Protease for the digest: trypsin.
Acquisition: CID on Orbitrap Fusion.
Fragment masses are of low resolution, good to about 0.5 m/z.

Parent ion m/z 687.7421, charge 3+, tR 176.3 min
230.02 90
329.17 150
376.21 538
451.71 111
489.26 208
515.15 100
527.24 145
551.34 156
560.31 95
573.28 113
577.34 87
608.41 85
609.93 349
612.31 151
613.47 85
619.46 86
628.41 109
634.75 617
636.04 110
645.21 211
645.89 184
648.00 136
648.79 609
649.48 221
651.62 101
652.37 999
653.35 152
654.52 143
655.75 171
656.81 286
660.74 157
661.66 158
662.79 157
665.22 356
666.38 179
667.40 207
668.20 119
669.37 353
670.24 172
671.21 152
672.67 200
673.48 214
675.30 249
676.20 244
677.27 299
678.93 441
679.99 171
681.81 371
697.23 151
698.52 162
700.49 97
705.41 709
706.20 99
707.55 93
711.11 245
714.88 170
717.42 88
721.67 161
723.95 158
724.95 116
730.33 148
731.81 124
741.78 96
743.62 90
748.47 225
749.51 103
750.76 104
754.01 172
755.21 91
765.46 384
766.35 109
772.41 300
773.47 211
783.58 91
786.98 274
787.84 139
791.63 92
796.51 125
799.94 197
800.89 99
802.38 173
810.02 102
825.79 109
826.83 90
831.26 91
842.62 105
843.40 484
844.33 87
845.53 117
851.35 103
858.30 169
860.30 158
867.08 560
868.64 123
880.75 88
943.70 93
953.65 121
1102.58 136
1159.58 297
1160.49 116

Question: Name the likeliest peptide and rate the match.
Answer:
- [TMT6plex]-VPFLSSLEGHIYLK[TMT6plex]	99%

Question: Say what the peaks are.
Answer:
mz,ion
329.17,b1
376.21,y1
489.26,y2
573.28,b3
648.79,b10^2
652.37,y3
653.35,y3 13C
681.81,precursor-18^3
705.41,b11^2
748.47,y4-17
749.51,y4-17 13C
765.46,y4
766.35,y4 13C
786.98,b12^2
843.40,b13^2
867.08,y13^2
1102.58,b8
1159.58,b9
1160.49,b9 13C

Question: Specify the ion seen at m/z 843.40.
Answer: The ion b13^2 gives the peak at m/z 843.40; it corresponds to the first 13 residues (VPFLSSLEGHIYL), charge 2+.

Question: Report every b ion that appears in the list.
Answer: b1, b3, b8, b9, b10, b11, b12 and b13.